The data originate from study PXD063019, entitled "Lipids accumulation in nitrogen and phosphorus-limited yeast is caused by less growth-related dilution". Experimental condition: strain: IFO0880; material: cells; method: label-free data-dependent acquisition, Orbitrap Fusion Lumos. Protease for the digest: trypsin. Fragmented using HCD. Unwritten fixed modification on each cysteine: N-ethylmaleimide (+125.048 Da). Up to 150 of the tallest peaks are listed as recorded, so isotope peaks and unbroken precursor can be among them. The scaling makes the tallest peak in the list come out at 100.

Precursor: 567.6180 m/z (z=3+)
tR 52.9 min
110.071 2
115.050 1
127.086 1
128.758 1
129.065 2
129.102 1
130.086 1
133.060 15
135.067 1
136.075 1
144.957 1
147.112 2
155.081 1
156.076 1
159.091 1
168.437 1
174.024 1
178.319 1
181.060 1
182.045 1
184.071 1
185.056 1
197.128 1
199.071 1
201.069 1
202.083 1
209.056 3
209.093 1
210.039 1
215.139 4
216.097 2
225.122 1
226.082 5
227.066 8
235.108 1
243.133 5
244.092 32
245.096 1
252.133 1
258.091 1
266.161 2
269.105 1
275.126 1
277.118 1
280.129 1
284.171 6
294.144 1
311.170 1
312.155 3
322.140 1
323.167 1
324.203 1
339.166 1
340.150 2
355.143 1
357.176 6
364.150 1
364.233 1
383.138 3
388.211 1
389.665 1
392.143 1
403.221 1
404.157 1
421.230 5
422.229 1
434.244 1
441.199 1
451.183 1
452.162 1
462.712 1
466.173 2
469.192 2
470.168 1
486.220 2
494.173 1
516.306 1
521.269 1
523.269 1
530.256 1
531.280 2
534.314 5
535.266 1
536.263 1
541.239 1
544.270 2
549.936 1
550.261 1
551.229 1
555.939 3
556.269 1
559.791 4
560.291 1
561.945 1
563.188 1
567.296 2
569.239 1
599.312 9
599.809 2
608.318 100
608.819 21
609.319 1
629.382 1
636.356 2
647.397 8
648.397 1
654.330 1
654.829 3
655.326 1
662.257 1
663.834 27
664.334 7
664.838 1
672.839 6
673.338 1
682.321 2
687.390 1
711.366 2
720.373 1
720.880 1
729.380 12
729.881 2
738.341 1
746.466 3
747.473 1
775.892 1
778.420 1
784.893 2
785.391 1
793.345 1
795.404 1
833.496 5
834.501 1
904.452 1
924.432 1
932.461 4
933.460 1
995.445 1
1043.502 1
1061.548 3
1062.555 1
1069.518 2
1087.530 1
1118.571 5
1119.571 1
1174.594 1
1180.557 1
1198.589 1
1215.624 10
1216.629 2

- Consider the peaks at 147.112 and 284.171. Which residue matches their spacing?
  The gap is 137.059, which matches histidine (H), residue mass 137.059.

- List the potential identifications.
  DQLEPGCSVLLHHK (0.99)

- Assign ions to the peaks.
  608.318 -> y10++ | 244.092 -> b2 | 663.834 -> y11-H2O++ | 608.819 -> y10++ isotope | 729.380 -> y12++ | 1215.624 -> y10 | 599.312 -> y10-H2O++ | 647.397 -> y5 | 227.066 -> b2-NH3 | 664.334 -> y11-H2O++ isotope | 284.171 -> y2 | 672.839 -> y11++ | 357.176 -> b3 | 421.230 -> y3 | 833.496 -> y7 | 1118.571 -> y9 | 243.133 -> internal LE | 534.314 -> y4 | 226.082 -> b2-H2O | 559.791 -> y9++ | 215.139 -> internal LE-CO | 1061.548 -> y8 | 383.138 -> internal PGC | 746.466 -> y6 | 729.881 -> y12++ isotope | 531.280 -> y8++ | 340.150 -> b3-NH3 | 486.220 -> b4 | 682.321 -> internal PGCSVL | 599.809 -> y10-H2O++ isotope | 266.161 -> y2-H2O | 1216.629 -> y10 isotope | 147.112 -> y1 | 469.192 -> b4-NH3 | 216.097 -> a2 | 784.893 -> y13-NH3++ | 110.071 -> imm(H) | 609.319 -> y10++ 2nd isotope | 673.338 -> y11++ isotope | 275.126 -> internal HH | 155.081 -> internal PG | 569.239 -> internal PGCSV | 129.102 -> y1-H2O | 561.945 -> prec-NH3+++ | 720.373 -> y12-H2O++ | 648.397 -> y5 isotope | 470.168 -> internal PGCS | 834.501 -> y7 isotope | 560.291 -> y9++ isotope | 130.086 -> y1-NH3 | 403.221 -> y3-H2O | 339.166 -> b3-H2O | 1119.571 -> y9 isotope | 785.391 -> y13-NH3++ isotope | 245.096 -> b2 isotope | 516.306 -> y4-H2O | 225.122 -> internal LE-H2O | 1062.555 -> y8 isotope | 747.473 -> y6 isotope | 664.838 -> y11-H2O++ 2nd isotope | 720.880 -> y12-H2O++ isotope | 388.211 -> internal LHH | 324.203 -> y5++ | 364.233 -> internal LLH | 127.086 -> internal PG-CO